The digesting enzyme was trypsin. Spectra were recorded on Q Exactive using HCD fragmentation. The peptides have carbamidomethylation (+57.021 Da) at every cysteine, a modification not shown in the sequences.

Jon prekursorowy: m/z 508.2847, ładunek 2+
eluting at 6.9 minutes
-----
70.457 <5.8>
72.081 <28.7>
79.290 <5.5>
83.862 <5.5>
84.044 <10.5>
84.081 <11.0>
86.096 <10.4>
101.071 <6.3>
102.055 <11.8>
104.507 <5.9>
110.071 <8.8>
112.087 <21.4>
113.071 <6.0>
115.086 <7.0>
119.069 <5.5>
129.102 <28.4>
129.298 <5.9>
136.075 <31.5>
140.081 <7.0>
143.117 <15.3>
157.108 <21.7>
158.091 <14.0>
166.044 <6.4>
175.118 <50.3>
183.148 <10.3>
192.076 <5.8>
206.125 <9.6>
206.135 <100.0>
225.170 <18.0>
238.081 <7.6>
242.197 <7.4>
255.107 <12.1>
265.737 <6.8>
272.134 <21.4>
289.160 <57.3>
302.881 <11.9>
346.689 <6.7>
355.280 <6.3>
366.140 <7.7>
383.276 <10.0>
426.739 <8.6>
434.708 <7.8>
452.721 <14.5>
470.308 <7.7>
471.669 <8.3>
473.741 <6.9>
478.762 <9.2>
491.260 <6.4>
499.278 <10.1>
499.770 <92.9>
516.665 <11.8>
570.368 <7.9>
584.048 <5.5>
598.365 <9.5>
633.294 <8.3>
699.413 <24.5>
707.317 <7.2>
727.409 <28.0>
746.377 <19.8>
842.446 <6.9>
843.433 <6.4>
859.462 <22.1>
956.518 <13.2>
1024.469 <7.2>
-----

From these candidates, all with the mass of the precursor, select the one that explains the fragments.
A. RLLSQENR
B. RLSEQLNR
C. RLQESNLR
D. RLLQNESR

Candidate A. b and y ion matches: 9 for A, 5 for B, 3 for C and 5 for D.

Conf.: 99%
Ion assignments: y1 175.118, y2 289.160, y5 633.294, y6 746.377, y7 859.462, b3 383.276, b4 470.308, b5 598.365, b6 727.409, y1-H2O 157.108, y1-NH3 158.091, y2-NH3 272.134, a2 242.197, a3 355.280, a5 570.368, a6 699.413, parent-H2O++ 499.278, parent-NH3++ 499.770, immonium E-H2O 84.044, immonium L/I 86.096, immonium Q 101.071, immonium E 102.055, immonium R-NH3 112.087